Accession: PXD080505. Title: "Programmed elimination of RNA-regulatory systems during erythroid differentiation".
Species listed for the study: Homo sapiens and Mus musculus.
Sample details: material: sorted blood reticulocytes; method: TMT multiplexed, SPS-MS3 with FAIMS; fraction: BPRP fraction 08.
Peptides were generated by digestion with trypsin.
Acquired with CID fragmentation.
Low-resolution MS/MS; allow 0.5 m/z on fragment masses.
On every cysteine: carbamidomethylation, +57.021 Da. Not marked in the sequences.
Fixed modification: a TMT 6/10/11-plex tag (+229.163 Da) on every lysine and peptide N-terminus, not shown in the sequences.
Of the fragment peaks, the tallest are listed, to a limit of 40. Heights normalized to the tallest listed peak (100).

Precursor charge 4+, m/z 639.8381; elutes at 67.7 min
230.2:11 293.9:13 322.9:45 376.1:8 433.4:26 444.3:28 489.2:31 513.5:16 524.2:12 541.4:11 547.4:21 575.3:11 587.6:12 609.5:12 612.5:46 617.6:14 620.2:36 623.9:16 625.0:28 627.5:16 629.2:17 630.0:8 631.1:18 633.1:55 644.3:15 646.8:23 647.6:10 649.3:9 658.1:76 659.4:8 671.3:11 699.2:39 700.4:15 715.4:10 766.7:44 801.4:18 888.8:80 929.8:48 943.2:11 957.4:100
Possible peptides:
#1 VCPLPTTEDPGLPFHPNGK + a sodium ion in place of a proton (+21.982 Da) (site open) (prob. 90%)
From protein: LanC-like protein 2 (Lancl2, Q9JJK2)
Taxon: Mus musculus
Explained peaks: 376.1: y1+ | 433.4: y2+ | 547.4: y3+ | 644.3: y4+ | 322.9: y4++ | 513.5: y7++ | 646.8: y10++ | 715.4: y11++ | 929.8: y15++ | 620.2: y15+++ | 658.1: y16+++ | 489.2: b2+ | 699.2: b4+ | 633.1: b9++ | 766.7: b12++ | 888.8: b14++ | 957.4: b15++ | 623.9: b9-H2O++